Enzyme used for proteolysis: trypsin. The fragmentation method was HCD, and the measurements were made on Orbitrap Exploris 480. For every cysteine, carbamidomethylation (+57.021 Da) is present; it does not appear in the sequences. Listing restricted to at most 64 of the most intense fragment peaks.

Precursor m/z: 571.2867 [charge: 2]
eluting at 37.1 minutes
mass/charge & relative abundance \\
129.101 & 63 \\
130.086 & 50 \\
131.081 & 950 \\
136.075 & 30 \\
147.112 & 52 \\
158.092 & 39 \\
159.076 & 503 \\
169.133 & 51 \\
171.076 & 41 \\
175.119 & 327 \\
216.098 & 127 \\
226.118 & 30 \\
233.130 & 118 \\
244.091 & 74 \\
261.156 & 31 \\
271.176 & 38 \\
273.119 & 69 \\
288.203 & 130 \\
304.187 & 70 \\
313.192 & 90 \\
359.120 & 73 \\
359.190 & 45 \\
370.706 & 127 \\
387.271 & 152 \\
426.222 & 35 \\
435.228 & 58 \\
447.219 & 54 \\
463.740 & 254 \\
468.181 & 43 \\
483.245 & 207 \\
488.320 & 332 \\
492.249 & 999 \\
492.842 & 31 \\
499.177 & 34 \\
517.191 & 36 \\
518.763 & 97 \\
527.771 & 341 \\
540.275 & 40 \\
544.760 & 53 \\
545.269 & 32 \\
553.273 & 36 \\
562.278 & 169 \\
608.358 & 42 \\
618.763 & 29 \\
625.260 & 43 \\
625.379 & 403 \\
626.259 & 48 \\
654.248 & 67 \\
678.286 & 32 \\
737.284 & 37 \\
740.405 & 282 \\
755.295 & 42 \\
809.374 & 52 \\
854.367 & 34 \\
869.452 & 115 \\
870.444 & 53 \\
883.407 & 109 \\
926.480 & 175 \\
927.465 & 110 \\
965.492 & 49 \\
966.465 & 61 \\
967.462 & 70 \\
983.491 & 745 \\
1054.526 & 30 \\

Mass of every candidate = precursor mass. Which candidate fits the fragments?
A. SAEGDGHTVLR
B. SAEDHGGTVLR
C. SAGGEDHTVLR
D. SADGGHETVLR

Answer: C
Count of matched b and y ions: 16 for A, 13 for B, 22 for C and 13 for D.

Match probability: 0.90
What each peak is: {"a2": 131.081, "y1-NH3": 158.092, "b2": 159.076, "y1": 175.119, "b3": 216.098, "GGE internal": 244.091, "y2-NH3": 271.176, "b4": 273.119, "y2": 288.203, "y5-H2O 2+": 304.187, "y5 2+": 313.192, "GGED internal": 359.120, "y6 2+": 370.706, "y3": 387.271, "y7-H2O 2+": 426.222, "y7 2+": 435.228, "y8 2+": 463.740, "y9-H2O 2+": 483.245, "y4": 488.320, "y9 2+": 492.249, "b6-H2O": 499.177, "b6": 517.191, "y10-H2O 2+": 518.763, "y10 2+": 527.771, "p-H2O 2+": 562.278, "y5-NH3": 608.358, "y5": 625.379, "b7": 654.248, "b8-H2O": 737.284, "y6": 740.405, "b8": 755.295, "b9": 854.367, "y7": 869.452, "y9-NH3": 966.465, "y9-NH3 13C": 967.462, "y9": 983.491, "y10": 1054.526}